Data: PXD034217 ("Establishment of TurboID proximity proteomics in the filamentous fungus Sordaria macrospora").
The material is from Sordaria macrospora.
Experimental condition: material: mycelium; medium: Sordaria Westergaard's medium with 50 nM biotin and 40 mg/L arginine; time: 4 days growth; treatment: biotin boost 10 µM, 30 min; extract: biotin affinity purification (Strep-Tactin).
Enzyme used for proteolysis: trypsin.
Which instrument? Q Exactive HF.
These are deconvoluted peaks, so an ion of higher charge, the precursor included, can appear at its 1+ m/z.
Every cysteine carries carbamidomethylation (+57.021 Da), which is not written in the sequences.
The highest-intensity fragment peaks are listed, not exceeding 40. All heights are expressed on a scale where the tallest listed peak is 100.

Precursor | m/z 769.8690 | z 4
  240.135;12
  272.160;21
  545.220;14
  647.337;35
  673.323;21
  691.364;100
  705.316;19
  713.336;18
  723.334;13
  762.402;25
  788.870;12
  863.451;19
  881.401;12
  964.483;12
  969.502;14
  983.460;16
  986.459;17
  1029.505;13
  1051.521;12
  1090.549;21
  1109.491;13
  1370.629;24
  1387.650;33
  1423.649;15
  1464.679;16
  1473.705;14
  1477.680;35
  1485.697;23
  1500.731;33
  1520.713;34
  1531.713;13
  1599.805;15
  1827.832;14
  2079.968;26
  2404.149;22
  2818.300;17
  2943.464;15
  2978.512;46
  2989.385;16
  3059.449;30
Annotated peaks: b2-18 at 240.135, b5 at 545.220, b6 at 673.323, y7 at 691.364, y8 at 762.402, y16^2 at 788.870, y9 at 863.451, b8-17 at 881.401, y10 at 964.483, y28^3 at 983.460, y11 at 1051.521, b12-17 at 1370.629, b12 at 1387.650, y15 at 1477.680, b13 at 1500.731, b14 at 1599.805, y20 at 2079.968, y23 at 2404.149
Leading candidate: KEGDDKPQVFENIVSESTSTTAPTSSATK with a sodium ion in place of a proton (+21.982 Da) (unlocalised) (toss-up)
Neutral mass: 3075.447 Da